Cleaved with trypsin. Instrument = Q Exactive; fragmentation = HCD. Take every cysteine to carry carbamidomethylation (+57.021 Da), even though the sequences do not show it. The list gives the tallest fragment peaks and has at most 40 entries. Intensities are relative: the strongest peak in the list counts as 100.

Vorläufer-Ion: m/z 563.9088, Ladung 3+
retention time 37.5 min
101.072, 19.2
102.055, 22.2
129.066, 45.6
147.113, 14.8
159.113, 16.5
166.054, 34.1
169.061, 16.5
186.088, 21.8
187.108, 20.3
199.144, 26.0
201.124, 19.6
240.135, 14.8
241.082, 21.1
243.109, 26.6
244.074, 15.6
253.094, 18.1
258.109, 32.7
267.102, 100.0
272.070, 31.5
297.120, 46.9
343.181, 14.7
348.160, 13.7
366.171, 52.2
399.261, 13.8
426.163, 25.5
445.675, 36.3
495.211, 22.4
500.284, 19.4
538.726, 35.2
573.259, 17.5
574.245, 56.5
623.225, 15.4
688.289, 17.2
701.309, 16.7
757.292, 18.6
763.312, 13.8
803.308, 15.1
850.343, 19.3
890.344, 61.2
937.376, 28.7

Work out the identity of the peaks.
573.26 y4, 688.29 y5 +D, 803.31 y6 +D, 890.34 y7 +S, 445.68 y7²⁺, 495.21 y8²⁺ +V, 538.73 y9²⁺ +S, 574.25 y10²⁺ +A, 701.31 b7, 169.06 b2-H2O, 297.12 b3-H2O, 426.16 b4-H2O, 102.06 a1, 101.07 imm. Q

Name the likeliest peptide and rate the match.
EGQEVASVSDDHTCR [0.99]

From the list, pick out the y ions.
y4, y5, y6, y7, y8, y9 and y10.

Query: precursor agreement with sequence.
Calc. m/z 563.9093, error -0.9 ppm.